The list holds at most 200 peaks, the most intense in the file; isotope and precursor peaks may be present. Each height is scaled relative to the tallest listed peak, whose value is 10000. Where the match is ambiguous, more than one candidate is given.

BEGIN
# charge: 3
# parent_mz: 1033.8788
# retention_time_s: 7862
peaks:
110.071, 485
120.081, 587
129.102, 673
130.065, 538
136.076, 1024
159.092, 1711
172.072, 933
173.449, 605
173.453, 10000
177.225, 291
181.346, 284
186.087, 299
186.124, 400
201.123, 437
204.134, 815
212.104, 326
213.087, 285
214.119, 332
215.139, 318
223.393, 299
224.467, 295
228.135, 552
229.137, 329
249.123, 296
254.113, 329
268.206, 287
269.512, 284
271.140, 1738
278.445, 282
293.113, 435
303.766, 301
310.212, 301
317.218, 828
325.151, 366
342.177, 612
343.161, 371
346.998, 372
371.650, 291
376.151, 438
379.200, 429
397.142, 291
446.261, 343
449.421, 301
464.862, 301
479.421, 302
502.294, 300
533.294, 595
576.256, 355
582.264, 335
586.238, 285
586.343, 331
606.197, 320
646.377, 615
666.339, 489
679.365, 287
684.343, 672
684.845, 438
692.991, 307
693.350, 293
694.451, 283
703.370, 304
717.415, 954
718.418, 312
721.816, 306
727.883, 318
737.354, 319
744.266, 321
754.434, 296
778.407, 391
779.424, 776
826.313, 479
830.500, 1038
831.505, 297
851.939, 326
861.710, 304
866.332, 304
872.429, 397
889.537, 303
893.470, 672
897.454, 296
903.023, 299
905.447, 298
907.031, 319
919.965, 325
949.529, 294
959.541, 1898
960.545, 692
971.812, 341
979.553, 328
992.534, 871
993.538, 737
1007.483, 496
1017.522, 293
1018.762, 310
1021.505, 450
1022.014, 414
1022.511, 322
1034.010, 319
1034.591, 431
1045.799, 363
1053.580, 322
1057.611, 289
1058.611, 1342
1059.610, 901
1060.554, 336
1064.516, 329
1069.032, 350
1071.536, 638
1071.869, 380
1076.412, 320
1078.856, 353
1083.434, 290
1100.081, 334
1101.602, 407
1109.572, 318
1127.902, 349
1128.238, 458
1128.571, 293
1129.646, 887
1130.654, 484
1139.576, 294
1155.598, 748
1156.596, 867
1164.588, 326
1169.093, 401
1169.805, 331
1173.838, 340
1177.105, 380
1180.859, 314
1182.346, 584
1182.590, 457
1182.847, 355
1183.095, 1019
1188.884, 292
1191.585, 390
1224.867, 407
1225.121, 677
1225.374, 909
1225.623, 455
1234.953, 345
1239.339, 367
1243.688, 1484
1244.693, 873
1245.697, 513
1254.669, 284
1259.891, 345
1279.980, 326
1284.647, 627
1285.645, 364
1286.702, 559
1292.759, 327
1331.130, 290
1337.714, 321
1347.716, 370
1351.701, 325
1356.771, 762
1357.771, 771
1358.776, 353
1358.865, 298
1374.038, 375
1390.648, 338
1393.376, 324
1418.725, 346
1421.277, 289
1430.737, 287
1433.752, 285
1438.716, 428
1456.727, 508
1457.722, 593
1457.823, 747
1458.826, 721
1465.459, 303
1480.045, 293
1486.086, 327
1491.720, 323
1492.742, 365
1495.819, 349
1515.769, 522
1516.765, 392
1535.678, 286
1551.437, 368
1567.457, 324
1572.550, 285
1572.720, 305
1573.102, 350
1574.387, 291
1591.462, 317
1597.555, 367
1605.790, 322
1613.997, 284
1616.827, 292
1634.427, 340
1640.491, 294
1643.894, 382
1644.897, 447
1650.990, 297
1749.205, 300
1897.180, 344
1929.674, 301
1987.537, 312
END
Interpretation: INHMGLINVYETAWTLNAVELALSELGK (prob. 0.99)
Formula: C140H223N35O42S; Matched intensity: 36%; Bonds covered: 22 of 27; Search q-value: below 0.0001; From protein: Aminotransferase (SMUL_2665, A0AA86ANF0); Protein positions: 324-351; Species: Sulfurospirillum multivorans; Measured neutral mass: 3098.615 Da
Peak assignments:
immonium H: 110.071
y1-H2O: 129.102
immonium Y: 136.076
immonium W: 159.092
y2-H2O: 186.124
y2: 204.134
b2: 228.135
y3: 317.218
y4: 446.261
y5: 533.294
y6: 646.377
b6: 666.339
b12-H2O^2: 684.343
b12-H2O^2 M+1: 684.845
b12^2: 693.350
y7: 717.415
y7 M+1: 718.418
b7: 779.424
y8: 830.500
y8 M+1: 831.505
b15^2: 872.429
b8: 893.470
b16-H2O^2: 919.965
y9: 959.541
y9 M+1: 960.545
b9: 992.534
b9 M+1: 993.538
b18^2: 1021.505
b18^2 M+1: 1022.014
b18^2 M+2: 1022.511
y10: 1058.611
y10 M+1: 1059.610
y11: 1129.646
y11 M+1: 1130.654
b10: 1155.598
b10 M+1: 1156.596
b21-H2O^2: 1183.095
y12: 1243.688
y12 M+1: 1244.693
y12 M+2: 1245.697
b11: 1284.647
b11 M+1: 1285.645
y13: 1356.771
y13 M+1: 1357.771
y13 M+2: 1358.776
b13-H2O: 1438.716
b13: 1456.727
b13 M+1: 1457.722
y14: 1457.823
y14 M+1: 1458.826
y15: 1643.894
y15 M+1: 1644.897

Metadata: Organisms in this study: Sulfurospirillum multivorans and Sulfurospirillum cavolei NBRC 109482. Cleavage enzyme: trypsin. The spectra come from Orbitrap Fusion, and fragmentation was by HCD.